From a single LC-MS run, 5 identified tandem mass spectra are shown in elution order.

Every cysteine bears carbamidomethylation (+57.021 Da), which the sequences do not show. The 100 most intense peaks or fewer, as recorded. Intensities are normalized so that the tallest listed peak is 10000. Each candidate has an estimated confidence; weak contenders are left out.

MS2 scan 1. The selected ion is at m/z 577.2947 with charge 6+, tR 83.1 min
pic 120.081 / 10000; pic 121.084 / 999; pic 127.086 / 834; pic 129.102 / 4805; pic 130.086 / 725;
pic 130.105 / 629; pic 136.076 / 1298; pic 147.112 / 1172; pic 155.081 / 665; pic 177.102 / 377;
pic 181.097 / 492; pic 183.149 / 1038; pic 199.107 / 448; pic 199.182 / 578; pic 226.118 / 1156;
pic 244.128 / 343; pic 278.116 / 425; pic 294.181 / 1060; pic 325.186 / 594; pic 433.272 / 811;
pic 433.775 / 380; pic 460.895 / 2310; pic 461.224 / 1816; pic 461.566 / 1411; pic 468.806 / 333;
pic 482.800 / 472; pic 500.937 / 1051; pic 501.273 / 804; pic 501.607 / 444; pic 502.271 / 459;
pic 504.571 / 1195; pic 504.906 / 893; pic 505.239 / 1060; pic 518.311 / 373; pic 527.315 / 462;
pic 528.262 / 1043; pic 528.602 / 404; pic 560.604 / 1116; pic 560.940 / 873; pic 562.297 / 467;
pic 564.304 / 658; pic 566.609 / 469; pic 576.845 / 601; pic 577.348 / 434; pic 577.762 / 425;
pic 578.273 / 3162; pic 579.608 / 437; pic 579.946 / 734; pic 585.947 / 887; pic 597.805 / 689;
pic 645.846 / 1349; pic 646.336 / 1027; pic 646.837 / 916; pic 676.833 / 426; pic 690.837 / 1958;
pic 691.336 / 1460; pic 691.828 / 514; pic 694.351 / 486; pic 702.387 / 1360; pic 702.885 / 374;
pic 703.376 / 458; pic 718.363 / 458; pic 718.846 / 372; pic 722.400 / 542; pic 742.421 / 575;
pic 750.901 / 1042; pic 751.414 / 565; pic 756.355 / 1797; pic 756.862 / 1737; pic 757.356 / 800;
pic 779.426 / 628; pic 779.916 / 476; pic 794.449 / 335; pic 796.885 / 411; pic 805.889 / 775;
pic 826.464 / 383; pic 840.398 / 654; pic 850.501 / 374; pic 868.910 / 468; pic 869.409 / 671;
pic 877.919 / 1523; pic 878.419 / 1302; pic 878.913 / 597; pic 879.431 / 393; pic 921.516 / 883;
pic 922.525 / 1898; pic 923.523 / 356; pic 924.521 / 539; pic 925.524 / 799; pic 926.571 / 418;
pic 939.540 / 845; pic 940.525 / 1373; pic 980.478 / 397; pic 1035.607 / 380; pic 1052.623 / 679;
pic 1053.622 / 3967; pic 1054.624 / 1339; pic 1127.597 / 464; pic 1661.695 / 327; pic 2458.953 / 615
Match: ITCRKPDVSHGEMVSGFGPIYNYKDTIVFK
Confidence in the match: 0.99
Elemental formula: C156H240N40O45S2
Interpreted peaks:
120.081 immonium F
121.084 immonium F M+1
127.086 internal GP-CO
129.102 y1-H2O
130.086 y1-NH3
130.105 y1-H2O M+1
136.076 immonium Y
147.112 y1
155.081 internal GP
244.128 internal KD
278.116 internal YN
294.181 y2
460.895 b12+++
500.937 y12+++
501.273 y12+++ M+1
501.607 y12+++ M+2
504.571 b13+++
504.906 b13+++ M+1
505.239 b13+++ M+2
564.304 y9++
566.609 b15+++
597.805 b10++
645.846 y10++
690.837 b12++
691.336 b12++ M+1
702.387 y11++
702.885 y11++ M+1
722.400 y6
750.901 y12++
756.355 b13++
756.862 b13++ M+1
757.356 b13++ M+2
779.426 y13++
796.885 b14-H2O++
805.889 b14++
840.398 b15-H2O++
850.501 y7
868.910 b16-H2O++
869.409 b16-NH3++
877.919 b16++
878.419 b16++ M+1
878.913 b16++ M+2
1127.597 y9

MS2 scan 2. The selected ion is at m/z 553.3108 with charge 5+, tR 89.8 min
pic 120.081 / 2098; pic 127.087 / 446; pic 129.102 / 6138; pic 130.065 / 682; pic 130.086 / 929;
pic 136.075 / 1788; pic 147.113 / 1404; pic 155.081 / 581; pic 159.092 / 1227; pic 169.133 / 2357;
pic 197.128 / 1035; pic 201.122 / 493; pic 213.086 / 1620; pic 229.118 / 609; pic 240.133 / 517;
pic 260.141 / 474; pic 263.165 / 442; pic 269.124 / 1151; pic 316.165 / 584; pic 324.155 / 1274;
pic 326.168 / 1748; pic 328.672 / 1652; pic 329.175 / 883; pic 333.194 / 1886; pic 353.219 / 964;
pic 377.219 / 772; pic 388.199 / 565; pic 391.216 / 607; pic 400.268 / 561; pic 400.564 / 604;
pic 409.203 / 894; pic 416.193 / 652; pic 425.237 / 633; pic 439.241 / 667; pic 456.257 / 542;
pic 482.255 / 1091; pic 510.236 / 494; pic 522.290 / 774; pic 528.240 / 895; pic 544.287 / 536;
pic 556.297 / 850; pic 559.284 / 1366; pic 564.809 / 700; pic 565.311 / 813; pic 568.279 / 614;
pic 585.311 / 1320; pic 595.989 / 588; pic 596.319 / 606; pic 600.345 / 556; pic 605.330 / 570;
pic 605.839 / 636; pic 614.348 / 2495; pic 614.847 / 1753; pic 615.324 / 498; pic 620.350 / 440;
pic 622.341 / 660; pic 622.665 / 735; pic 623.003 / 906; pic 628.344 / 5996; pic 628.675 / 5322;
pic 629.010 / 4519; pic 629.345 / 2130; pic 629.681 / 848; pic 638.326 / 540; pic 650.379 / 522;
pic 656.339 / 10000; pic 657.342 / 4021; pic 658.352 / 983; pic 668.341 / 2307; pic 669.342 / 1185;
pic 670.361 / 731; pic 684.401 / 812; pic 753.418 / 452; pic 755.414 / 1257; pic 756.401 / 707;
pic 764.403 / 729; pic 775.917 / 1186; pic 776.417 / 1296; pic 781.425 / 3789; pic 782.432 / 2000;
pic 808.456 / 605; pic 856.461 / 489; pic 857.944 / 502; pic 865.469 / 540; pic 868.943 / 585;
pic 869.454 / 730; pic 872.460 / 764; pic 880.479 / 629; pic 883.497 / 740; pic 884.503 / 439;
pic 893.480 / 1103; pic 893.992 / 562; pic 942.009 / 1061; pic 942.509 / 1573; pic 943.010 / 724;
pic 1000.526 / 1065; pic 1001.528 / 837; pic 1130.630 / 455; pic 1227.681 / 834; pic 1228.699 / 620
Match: MKPVPDLVPGNFKSQLQKVPPEWK
Confidence in the match: 0.99
Elemental formula: C129H204N32O33S
Interpreted peaks:
120.081 immonium F
127.087 internal PG-CO
129.102 y1-H2O
130.086 y1-NH3
147.113 y1
155.081 internal PG
159.092 immonium W
169.133 internal PV-CO
197.128 internal PV
201.122 internal DL-CO
213.086 internal PD
229.118 internal DL
260.141 b2
269.124 internal PGN
316.165 y2-NH3
324.155 internal PPE
326.168 internal PDL
328.672 y5++
329.175 y5++ M+1
333.194 y2
391.216 b7++
409.203 internal PVPD
416.193 internal PGNF
425.237 internal VPDL
439.241 b4-NH3
456.257 b4
522.290 internal PVPDL
544.287 internal PGNFK
559.284 y4
595.989 y15+++
596.319 y15+++ M+1
628.344 y16+++
628.675 y16+++ M+1
629.010 y16+++ M+2
629.345 y16+++ M+3
638.326 y5-H2O
656.339 y5
657.342 y5 M+1
668.341 b6
669.342 b6 M+1
670.361 y11++
755.414 y6
764.403 b7-NH3
781.425 b7
782.432 b7 M+1
856.461 y14-NH3++
883.497 y7
884.503 y7 M+1
893.480 y15++
942.009 y16++
942.509 y16++ M+1
943.010 y16++ M+2

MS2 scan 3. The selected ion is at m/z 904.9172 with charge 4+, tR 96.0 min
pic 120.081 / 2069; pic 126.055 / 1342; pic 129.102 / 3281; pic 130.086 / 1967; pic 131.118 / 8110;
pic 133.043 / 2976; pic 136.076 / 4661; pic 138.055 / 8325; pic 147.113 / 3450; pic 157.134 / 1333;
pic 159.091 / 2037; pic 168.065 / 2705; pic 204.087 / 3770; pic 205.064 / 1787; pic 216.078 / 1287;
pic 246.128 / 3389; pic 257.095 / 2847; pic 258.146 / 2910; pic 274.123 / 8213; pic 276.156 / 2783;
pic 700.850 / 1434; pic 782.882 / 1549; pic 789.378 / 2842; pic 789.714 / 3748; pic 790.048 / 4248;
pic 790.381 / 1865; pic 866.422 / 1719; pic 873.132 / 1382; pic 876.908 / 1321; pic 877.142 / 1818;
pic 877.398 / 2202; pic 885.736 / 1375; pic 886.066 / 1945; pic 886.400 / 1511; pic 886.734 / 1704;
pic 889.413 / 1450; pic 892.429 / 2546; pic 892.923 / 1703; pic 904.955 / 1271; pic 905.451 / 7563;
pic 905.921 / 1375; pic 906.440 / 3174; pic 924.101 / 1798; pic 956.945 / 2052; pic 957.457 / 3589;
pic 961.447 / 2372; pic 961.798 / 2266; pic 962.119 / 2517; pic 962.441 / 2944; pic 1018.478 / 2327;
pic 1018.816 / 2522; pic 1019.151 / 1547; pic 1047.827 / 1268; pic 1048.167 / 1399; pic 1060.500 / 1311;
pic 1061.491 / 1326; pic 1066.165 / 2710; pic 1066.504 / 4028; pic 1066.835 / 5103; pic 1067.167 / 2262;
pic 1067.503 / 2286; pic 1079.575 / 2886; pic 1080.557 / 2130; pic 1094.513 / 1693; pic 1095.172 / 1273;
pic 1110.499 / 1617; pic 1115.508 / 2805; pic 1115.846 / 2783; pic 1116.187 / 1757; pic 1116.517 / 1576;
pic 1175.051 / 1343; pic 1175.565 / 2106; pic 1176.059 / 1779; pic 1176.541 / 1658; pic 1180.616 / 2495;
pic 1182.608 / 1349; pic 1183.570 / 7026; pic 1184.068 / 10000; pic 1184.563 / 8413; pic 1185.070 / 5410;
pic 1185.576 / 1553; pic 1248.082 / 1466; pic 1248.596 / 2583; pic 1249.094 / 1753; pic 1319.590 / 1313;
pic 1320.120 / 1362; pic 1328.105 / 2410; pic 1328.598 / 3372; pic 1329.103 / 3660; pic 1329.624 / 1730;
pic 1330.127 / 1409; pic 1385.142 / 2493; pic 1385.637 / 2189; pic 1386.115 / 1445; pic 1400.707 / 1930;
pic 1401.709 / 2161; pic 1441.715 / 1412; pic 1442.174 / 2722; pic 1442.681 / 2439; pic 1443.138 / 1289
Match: LCM(+15.99)GSGLNLCEPNNKEGYYGYTGAFRCLVEK
Confidence in the match: 0.99
Elemental formula: C155H238N42O50S4
Interpreted peaks:
120.081 immonium F
129.102 y1-H2O
130.086 y1-NH3
133.043 immonium C(cam)
136.076 immonium Y
147.113 y1
246.128 a2
258.146 y2-H2O
274.123 b2
276.156 y2
700.850 y12++
789.378 y20+++
789.714 y20+++ M+1
790.048 y20+++ M+2
790.381 y20+++ M+3
885.736 y22+++
886.066 y22+++ M+1
886.400 y22+++ M+2
886.734 y22+++ M+3
892.429 y15++
892.923 y15++ M+1
956.945 y16++
961.447 y24+++
962.441 b9
1066.165 y28+++
1066.504 y28+++ M+1
1066.835 y28+++ M+2
1067.167 y28+++ M+3
1079.575 y9
1175.051 y20-NH3++
1180.616 y10
1183.570 y20++
1184.068 y20++ M+1
1184.563 y20++ M+2
1185.070 y20++ M+3
1248.082 y21++
1319.590 y22-NH3++
1328.105 y22++
1328.598 y22++ M+1
1329.103 y22++ M+2
1400.707 y12
1401.709 y12 M+1

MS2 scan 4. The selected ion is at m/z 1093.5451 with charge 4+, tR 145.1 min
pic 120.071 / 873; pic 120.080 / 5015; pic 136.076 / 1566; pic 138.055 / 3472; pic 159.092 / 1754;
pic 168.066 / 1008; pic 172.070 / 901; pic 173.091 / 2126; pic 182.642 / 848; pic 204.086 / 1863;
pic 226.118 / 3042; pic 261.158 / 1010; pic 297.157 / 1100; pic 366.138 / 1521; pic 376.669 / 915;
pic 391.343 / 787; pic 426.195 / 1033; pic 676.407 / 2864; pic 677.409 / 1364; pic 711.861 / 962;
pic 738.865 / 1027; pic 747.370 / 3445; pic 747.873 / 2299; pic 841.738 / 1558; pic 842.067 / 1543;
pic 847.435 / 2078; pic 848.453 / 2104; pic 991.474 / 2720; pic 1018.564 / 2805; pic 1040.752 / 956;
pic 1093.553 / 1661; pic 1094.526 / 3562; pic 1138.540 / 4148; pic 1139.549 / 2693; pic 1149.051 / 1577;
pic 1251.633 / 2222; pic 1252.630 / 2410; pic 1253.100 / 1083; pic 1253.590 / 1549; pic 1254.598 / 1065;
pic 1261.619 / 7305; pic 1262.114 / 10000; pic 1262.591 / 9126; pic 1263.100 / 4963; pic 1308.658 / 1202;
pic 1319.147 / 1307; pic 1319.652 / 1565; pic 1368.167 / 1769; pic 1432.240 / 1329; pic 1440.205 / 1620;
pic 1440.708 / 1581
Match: SFLRDIDGSFLGNAGSVIPQAEYEWDGNSQVGIGDYRIPK
Confidence in the match: 0.90
Elemental formula: C195H292N52O63
Interpreted peaks:
120.080 immonium F
136.076 immonium Y
159.092 immonium W
172.070 internal GN
226.118 internal PQ
261.158 internal FL
297.157 internal PQA
426.195 internal PQAE
676.407 y5
677.409 y5 M+1
711.861 b13++
738.865 b14-NH3++
747.370 b14++
747.873 b14++ M+1
847.435 b7
848.453 y7
991.474 b9
1018.564 y9
1138.540 b10
1139.549 b10 M+1
1149.051 y20++
1251.633 b11
1252.630 b11 M+1
1253.100 y22-NH3++
1261.619 y22++
1262.114 y22++ M+1
1308.658 b12
1368.167 b25-H2O++

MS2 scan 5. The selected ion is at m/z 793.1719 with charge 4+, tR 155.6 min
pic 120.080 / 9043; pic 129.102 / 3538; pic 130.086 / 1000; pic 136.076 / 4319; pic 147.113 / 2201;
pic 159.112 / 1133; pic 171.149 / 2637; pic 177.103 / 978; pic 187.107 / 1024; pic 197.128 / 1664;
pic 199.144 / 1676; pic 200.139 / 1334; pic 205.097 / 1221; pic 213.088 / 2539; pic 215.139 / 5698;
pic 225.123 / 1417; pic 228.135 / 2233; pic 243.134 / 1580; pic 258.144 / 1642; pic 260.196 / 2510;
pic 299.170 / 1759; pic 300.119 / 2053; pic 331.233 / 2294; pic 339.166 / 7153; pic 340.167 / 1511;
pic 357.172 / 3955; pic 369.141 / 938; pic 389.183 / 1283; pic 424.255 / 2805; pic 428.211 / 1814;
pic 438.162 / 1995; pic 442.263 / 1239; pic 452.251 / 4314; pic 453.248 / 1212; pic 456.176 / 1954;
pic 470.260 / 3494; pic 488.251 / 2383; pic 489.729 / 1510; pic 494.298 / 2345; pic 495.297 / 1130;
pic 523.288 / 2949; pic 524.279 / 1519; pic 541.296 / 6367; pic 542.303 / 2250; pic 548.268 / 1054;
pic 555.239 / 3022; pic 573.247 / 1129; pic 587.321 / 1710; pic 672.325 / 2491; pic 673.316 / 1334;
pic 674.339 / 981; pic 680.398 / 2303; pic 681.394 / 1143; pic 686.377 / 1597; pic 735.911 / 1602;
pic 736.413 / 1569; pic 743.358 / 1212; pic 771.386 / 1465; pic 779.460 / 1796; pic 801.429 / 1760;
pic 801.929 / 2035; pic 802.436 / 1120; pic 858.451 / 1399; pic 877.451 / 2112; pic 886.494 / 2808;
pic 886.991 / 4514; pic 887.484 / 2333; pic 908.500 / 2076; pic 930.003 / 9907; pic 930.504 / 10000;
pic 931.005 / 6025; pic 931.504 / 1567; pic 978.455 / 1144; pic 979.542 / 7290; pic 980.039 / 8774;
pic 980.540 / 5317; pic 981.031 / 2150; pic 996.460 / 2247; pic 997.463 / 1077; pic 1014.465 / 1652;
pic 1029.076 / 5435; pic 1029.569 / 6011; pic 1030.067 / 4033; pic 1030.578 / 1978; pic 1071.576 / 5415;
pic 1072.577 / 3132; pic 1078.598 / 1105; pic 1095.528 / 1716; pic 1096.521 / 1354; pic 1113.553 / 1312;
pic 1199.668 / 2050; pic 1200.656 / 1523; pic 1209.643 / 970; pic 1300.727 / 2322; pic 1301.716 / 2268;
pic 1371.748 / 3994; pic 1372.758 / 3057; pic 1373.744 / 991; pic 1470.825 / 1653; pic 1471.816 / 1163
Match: EINLAPDSSSVVVSGLMVATKYEVSVYALK
Confidence in the match: 0.99
Elemental formula: C142H233N33O46S
Interpreted peaks:
129.102 y1-H2O
130.086 y1-NH3
136.076 immonium Y
147.113 y1
159.112 internal SV-CO
171.149 internal VV-CO
187.107 internal SV
199.144 internal VV
200.139 internal IN-CO
213.088 internal PD
215.139 a2
225.123 b2-H2O
228.135 internal IN
243.134 b2
258.144 internal SGL
260.196 y2
299.170 internal NLA
300.119 internal PDS
331.233 y3
339.166 b3-H2O
340.167 b3-H2O M+1
357.172 b3
389.183 internal SGLM
442.263 a4
452.251 b4-H2O
470.260 b4
494.298 y4
495.297 y4 M+1
523.288 b5-H2O
524.279 b5-NH3
541.296 b5
542.303 b5 M+1
573.247 internal PDSSSV
680.398 y6
686.377 y12++
735.911 y13++
736.413 y13++ M+1
779.460 y7
801.429 y14++
801.929 y14++ M+1
802.436 y14++ M+2
886.494 y16++
886.991 y16++ M+1
887.484 y16++ M+2
908.500 y8
930.003 y17++
930.504 y17++ M+1
931.005 y17++ M+2
931.504 y17++ M+3
979.542 y18++
980.039 y18++ M+1
980.540 y18++ M+2
996.460 b10-H2O
997.463 b10-H2O M+1
1014.465 b10
1029.076 y19++
1029.569 y19++ M+1
1030.067 y19++ M+2
1071.576 y9
1072.577 y9 M+1
1078.598 y20++
1095.528 b11-H2O
1113.553 b11
1199.668 y10
1200.656 y23-NH3++
1300.727 y11
1371.748 y12
1372.758 y12 M+1
1470.825 y13
1471.816 y13 M+1

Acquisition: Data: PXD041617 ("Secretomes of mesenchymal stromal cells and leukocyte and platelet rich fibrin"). The sample was sourced from Homo sapiens. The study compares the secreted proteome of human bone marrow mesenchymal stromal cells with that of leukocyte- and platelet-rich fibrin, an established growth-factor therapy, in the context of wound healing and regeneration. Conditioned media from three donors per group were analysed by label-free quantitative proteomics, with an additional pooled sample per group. Sample details: material: L-PRF conditioned medium; extract: conditioned medium, 3 kDa ultrafiltration. The peptides come from proteins digested with trypsin. The instrument was LTQ Orbitrap Elite, and the fragmentation method was HCD.